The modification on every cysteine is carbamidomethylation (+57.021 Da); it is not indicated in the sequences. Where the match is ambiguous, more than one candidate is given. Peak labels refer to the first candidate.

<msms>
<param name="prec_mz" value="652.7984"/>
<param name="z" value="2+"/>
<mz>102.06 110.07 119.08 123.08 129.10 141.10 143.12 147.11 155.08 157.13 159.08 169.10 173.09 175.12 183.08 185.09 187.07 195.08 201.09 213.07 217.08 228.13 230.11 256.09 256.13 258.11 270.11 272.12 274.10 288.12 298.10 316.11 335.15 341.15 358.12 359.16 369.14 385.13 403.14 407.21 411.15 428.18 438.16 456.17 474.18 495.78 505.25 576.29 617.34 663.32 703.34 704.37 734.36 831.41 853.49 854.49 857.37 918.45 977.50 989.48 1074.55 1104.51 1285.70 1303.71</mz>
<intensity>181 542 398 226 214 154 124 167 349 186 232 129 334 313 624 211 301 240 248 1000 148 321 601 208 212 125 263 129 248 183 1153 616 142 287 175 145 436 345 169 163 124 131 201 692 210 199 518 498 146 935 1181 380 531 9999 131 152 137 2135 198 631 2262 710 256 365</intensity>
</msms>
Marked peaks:
- 175.12: y1 +R
- 335.15: y2 +C
- 505.25: y4 +GI
- 576.29: y5 +A
- 663.32: y6 +S
- 734.36: y7 +A
- 831.41: y8 +P
- 918.45: y9 +S
- 989.48: y10 +A
- 1104.51: y11 +D
- 201.09: b2 +EA
- 316.11: b3 +D
- 474.18: b5 +AS
- 407.21: y8-H2O²⁺
- 183.08: b2-H2O
- 298.10: b3-H2O
- 369.14: b4-H2O
- 456.17: b5-H2O
- 102.06: a1
- 173.09: a2
- 288.12: a3
- 141.10: int. PA-CO
- 159.08: int. AS
- 169.10: int. PA
- 185.09: int. SP
- 187.07: int. AD
- 230.11: int. ASA
- 256.09: int. DAS-H2O
- 256.13: int. ASP
- 258.11: int. ADA
- 274.10: int. DAS
Match: EADASPASAGICR
ID confidence: 99%
Chemical formula: C51H85N17O21S | Theoretical neutral mass: 1303.5827 Da | Bond coverage: 10 of 12 | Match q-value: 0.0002 | Protein match: Nuclear pore complex protein Nup85 (NUP85, Q9BW27) | Precursor neutral mass: 1303.582 Da

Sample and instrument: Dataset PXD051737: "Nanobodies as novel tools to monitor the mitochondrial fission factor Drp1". The sample was sourced from Homo sapiens. Experimental condition: strain: U2OS; material: cell lysate pull-down (bound fraction); extract: nanotrap immunoprecipitation. Protein cleavage by trypsin. The measurements were made on Q Exactive HF. Processing: isotope clusters collapsed and converted to charge 1; other peaks left as measured.